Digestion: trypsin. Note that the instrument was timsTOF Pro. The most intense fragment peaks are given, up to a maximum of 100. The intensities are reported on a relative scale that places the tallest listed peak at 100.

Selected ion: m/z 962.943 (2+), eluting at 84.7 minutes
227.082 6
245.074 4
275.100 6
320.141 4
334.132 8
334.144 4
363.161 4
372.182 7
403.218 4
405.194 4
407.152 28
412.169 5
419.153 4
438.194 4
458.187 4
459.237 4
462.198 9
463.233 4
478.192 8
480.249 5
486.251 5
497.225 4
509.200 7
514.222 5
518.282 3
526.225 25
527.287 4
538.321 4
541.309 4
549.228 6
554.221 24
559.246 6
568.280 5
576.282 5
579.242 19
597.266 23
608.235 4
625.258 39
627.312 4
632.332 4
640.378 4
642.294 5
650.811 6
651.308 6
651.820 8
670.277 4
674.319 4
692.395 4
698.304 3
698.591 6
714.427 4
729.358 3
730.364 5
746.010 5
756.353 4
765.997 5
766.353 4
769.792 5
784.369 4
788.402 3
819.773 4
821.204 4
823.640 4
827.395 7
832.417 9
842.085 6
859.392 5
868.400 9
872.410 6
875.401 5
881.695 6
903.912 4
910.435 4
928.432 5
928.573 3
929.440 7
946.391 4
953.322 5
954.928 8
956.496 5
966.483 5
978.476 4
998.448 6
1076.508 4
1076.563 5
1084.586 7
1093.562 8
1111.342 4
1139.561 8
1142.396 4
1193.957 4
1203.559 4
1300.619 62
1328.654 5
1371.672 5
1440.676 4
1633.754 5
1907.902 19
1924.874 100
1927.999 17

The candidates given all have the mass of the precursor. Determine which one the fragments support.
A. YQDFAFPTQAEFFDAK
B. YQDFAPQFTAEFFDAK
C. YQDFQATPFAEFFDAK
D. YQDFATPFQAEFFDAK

(B)

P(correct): 99%
Assigned peaks: y4 (480.249) | y5 (627.312) | y6 (756.353) | y7 (827.395) | y8 (928.432) | y10 (1203.559) | y11 (1300.619) | y11++ (650.811) | y12 (1371.672) | y14 (1633.754) | b3 (407.152) | b4 (554.221) | b5 (625.258) | y8-H2O (910.435) | y11-NH3++ (642.294) | y15-H2O++ (872.410) | b2-NH3 (275.100) | b5-NH3 (608.235) | a4 (526.225) | a5 (597.266) | precursor (1924.874) | internal QDFA (462.198) | y11++ isotope (651.308)